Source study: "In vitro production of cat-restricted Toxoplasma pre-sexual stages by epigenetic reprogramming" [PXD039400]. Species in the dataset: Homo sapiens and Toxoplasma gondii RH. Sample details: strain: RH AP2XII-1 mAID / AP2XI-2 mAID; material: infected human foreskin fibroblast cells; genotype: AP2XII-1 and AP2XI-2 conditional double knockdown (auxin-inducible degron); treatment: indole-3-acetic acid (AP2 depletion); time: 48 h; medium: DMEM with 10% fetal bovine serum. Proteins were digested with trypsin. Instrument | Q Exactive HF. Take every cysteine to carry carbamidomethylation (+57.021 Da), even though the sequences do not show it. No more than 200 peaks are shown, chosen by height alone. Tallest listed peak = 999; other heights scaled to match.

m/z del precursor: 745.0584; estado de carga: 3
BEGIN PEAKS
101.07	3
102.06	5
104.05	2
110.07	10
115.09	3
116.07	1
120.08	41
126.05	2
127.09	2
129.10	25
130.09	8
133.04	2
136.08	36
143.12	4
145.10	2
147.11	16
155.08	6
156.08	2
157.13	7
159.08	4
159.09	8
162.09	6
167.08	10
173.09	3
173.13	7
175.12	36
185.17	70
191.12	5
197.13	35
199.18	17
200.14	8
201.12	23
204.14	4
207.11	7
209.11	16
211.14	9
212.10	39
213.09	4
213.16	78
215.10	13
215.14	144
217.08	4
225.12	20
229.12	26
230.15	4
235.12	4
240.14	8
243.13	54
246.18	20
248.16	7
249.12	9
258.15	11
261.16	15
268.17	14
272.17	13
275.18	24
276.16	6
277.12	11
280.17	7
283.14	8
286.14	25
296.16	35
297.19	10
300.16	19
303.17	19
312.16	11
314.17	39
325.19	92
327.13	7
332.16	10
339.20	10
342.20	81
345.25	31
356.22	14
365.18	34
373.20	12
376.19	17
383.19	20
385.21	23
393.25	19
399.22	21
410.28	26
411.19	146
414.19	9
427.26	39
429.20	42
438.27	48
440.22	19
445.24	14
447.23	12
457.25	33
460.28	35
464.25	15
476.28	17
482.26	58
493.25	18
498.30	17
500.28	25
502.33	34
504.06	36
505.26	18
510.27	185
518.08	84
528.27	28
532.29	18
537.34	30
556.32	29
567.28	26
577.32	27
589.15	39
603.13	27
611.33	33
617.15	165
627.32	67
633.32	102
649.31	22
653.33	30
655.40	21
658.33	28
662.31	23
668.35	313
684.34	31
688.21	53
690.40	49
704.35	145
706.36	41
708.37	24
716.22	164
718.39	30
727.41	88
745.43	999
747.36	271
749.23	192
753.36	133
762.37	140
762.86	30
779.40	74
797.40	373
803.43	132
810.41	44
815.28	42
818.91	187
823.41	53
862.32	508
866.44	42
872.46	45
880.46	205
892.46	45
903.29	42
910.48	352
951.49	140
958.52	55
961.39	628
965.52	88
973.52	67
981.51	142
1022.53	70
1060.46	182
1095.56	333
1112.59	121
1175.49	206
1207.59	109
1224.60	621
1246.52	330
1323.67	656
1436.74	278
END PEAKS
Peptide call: VLEMPNLLVENALEGTPHTR, 0.99
Mods: none | Molecular formula: C97H161N27O31S | Theoretical neutral mass: 2232.1573 Da | Error: -1.7 ppm | Explained intensity: 35% | Protein match: Uncharacterized protein (BN1205_006830, A0A125YWF7) | Protein positions: 1798-1817 | Organism: Toxoplasma gondii
Fragment matches: imm(E) = 102.06, imm(M) = 104.05, imm(H) = 110.07, y1+ = 175.12, a2+ = 185.17, y3++ = 207.11, b2+ = 213.16, y2+ = 276.16, internal-ALE-H2O = 296.16, internal-LEG = 300.16, internal-ALE = 314.17, internal-PNL = 325.19, b3+ = 342.20, internal-PNLL = 438.27, y8-NH3++ = 447.23, y9-H2O++ = 482.26, y4-NH3+ = 493.25, y4+ = 510.27, internal-PNLLV = 537.34, y5+ = 611.33, y12-H2O++ = 653.33, y6+ = 668.35, b6+ = 684.34, b7-H2O+ = 779.40, y7+ = 797.40, y16-NH3++ = 872.46, y8-H2O+ = 892.46, y8+ = 910.48, y9+ = 981.51, y10+ = 1095.56, y11-NH3+ = 1207.59, y11+ = 1224.60, b12+ = 1323.67, y13+ = 1436.74
Probably mixed in: VEFFFYVVGPQR (2+, m/z 744.39): b2+ = 229.12, y4+ = 457.25, y5+ = 556.32, y8+ = 965.52, y9+ = 1112.59